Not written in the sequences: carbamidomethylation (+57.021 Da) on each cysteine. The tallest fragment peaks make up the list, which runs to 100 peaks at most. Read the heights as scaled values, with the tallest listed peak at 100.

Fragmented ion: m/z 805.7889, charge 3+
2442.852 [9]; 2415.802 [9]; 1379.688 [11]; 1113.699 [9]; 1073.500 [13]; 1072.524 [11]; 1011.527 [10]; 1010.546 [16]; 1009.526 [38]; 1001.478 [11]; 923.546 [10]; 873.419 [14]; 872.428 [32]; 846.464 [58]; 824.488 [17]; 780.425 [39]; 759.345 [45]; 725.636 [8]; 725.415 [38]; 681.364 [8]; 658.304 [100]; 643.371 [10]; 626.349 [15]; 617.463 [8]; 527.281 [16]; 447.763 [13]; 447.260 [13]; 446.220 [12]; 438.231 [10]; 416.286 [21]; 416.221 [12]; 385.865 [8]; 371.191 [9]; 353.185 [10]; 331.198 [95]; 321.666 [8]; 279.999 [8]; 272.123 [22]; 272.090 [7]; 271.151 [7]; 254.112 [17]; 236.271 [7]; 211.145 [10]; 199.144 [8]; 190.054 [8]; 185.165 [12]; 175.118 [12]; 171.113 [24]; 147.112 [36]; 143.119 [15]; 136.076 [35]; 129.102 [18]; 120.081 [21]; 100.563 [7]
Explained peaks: 147.112 y1; 416.286 y4; 846.464 y9; 1009.526 y10; 272.123 b3; 371.191 b4; 626.349 b7; 725.415 b8; 824.488 b9; 923.546 b10; 254.112 b3-H2O; 353.185 b4-H2O; 129.102 a2; 136.076 imm(Y)
Leading candidate: VGDVIAAVVVIPSSVYSGGTQGLVK - probable, 90%
Formula: C109H183N27O34; Share of listed intensity explained: 33%; Cleavages seen: 10 of 24; Taxon: Trypanosoma brucei; Precursor neutral mass: 2414.345 Da; Order not fixed by the main ion series: V1-D3, I5-A7, I11-V15, S17-Q21, G22-V24

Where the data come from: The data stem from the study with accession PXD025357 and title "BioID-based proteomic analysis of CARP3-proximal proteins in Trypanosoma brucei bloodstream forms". This one is from Trypanosoma brucei. Experimental condition: material: cells; time: bloodstream form. Proteins were cut into peptides with trypsin. The mass spectrometer was Q Exactive. These are deconvoluted peaks, so an ion of higher charge, the precursor included, can appear at its 1+ m/z.